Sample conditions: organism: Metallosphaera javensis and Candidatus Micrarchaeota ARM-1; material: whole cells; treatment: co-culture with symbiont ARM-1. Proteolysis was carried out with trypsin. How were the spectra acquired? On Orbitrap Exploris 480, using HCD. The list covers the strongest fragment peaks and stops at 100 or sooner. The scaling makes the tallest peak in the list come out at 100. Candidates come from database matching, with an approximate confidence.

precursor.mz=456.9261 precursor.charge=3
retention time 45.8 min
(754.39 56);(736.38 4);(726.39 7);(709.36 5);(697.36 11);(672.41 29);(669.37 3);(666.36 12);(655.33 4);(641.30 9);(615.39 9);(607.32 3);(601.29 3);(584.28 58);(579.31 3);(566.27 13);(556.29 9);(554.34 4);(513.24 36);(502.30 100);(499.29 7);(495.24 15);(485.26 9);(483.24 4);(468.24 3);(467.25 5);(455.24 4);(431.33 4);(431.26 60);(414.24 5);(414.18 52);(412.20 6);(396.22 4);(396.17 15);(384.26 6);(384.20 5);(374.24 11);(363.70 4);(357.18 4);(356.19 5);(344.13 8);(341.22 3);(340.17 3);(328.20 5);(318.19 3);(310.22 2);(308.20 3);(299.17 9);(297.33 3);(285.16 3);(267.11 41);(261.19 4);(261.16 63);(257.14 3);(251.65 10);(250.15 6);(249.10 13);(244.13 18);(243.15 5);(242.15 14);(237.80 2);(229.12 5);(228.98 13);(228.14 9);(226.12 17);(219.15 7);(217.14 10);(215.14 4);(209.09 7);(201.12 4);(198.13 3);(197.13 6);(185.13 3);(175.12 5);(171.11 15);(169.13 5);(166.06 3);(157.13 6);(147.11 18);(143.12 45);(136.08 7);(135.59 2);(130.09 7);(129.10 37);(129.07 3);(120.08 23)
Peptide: EHFVALGIAGINK
Estimated confidence: near certain, 99%
Formula: C63H101N17O17
Monoisotopic mass: 1367.7561 Da
Precursor neutral mass: 1367.756 Da
Residues the ladder does not order: E1-H2
Fragment annotation: 147.11 is y1; 261.16 is y2; 374.24 is y3; 431.26 is y4; 502.30 is y5; 251.65 is y5++; 615.39 is y6; 308.20 is y6++; 672.41 is y7; 267.11 is b2; 414.18 is b3; 513.24 is b4; 584.28 is b5; 697.36 is b6; 754.39 is b7; 129.10 is y1-H2O; 130.09 is y1-NH3; 243.15 is y2-H2O; 244.13 is y2-NH3; 414.24 is y4-NH3; 249.10 is b2-H2O; 396.17 is b3-H2O; 495.24 is b4-H2O; 566.27 is b5-H2O; 736.38 is b7-H2O; 669.37 is a6; 726.39 is a7; 129.07 is internal AG; 143.12 is internal VA-CO; 157.13 is internal AL-CO; 171.11 is internal VA; 185.13 is internal AL; 228.14 is internal IN; 242.15 is internal ALG; 299.17 is internal GIAG; 356.19 is internal AGIN; 384.20 is internal HFV; 455.24 is internal HFVA; 120.08 is immonium F